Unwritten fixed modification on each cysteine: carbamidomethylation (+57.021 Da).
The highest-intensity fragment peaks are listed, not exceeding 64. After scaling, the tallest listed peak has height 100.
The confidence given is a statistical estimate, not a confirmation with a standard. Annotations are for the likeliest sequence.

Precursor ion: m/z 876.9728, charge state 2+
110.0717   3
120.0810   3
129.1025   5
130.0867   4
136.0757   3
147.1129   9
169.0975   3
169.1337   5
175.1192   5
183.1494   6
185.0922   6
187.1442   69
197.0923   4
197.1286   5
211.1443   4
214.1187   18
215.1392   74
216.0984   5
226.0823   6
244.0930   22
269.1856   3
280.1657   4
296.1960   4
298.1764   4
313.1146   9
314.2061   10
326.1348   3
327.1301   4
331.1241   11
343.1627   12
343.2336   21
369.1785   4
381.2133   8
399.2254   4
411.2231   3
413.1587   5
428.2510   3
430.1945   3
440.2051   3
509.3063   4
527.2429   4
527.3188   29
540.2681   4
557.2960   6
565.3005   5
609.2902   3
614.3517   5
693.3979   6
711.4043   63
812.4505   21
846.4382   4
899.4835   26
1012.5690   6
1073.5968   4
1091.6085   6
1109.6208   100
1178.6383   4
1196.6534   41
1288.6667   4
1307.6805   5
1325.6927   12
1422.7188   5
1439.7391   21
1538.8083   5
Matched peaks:
mz,ion
147.1129,y1
343.2336,y3
527.3188,y5
614.3517,y6
711.4043,y7
812.4505,y8
899.4835,y9
1012.5690,y10
1109.6208,y11
1196.6534,y12
1325.6927,y13
1439.7391,y14
1538.8083,y15
215.1392,b2
314.2061,b3
428.2510,b4
557.2960,b5
129.1025,y1-18
130.0867,y1-17
509.3063,y5-18
693.3979,y7-18
1091.6085,y11-18
1178.6383,y12-18
1307.6805,y13-18
1422.7188,y14-17
197.1286,b2-18
296.1960,b3-18
411.2231,b4-17
540.2681,b5-17
187.1442,a2
183.1494,int. PL-28
185.0922,int. SP
211.1443,int. PL
214.1187,int. VN
216.0984,int. NE-28
226.0823,int. NE-18
244.0930,int. NE
280.1657,int. SPL-18
298.1764,int. SPL
313.1146,int. NES-18
331.1241,int. NES
343.1627,int. VNE
369.1785,int. PSPS
381.2133,int. PSPV
399.2254,int. PLST
430.1945,int. VNES
565.3005,int. PSPSPV
Plausible peptides:
1. TLVNESPLSTPSPSPVK: firm
PTMs: none | Theoretical neutral mass: 1751.9305 Da | Explained intensity: 92% | Bond coverage: 13 of 16 | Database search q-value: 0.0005 | Observed mass: 1751.931 Da | Residues whose order the peaks leave open: T1-L2, P13-S14, P15-V16

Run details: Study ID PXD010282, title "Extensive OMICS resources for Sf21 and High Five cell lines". Species in the dataset: Spodoptera frugiperda and Trichoplusia ni. Recorded for this sample: strain: Sf21; material: cells; extract: tryptic peptides, high pH reversed-phase prefractionated; method: MaxQuant Andromeda peak list, HCD FTMS. Protease for the digest: trypsin. Fragment m/z values are singly charged equivalents where a charge could be assigned, and as recorded otherwise.